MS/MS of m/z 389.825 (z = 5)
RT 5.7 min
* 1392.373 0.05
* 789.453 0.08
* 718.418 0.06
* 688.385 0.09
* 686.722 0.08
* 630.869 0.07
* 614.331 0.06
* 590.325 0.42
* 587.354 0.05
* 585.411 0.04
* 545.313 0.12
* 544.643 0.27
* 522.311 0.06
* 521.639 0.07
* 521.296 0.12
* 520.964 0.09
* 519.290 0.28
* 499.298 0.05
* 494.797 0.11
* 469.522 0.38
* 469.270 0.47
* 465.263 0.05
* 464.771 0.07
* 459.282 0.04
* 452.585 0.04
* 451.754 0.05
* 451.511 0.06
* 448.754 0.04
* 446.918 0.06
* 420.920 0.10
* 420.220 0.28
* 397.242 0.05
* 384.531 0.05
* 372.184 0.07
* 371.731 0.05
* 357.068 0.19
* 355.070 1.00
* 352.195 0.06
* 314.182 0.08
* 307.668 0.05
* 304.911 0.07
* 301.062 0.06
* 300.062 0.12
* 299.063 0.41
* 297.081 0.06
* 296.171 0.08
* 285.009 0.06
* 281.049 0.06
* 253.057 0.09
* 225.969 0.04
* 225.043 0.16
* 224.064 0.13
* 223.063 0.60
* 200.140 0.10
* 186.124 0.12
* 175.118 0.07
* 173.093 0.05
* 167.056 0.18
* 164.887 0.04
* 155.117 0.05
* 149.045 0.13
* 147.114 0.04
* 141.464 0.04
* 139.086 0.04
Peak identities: 420.220 (y4), 519.290 (y5), 590.325 (y6), 718.418 (y7), 789.453 (y8), 459.282 (y9^2), 494.797 (y10^2), 587.354 (y12^2), 630.869 (y13^2), 420.920 (y13^3), 688.385 (y14^2), 520.964 (y16^3), 544.643 (y17^3), 314.182 (b4), 296.171 (b4-H2O), 372.184 (int AGKD), 521.296 (y16^3+i)
Peptide: AGGKAGKDSGKAKAKAVSRSA
Probability: 99%
Other contenders: none in contention
Modified residues: none; Chemical formula: C80H145N29O27; Monoisotopic mass: 1944.0865 Da; Backbone bonds with an ion: 12 of 20; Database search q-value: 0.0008; Protein's organism: Hermetia illucens; Measured neutral mass: 1944.089 Da; Order not fixed by the main ion series: A1-K4, G6-K7, G10-K11, S18-A21

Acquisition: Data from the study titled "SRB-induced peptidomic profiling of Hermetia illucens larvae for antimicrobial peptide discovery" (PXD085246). The sample originates from Hermetia illucens. Experimental condition: material: whole larvae; time: fifth-instar larvae, 24 h after challenge; treatment: untreated control; extract: 8 M urea lysate, ultrafiltration filtrate (peptides). Digestion protocol: none (no protease). The fragmentation method was HCD, and the measurements were made on Q Exactive HF-X.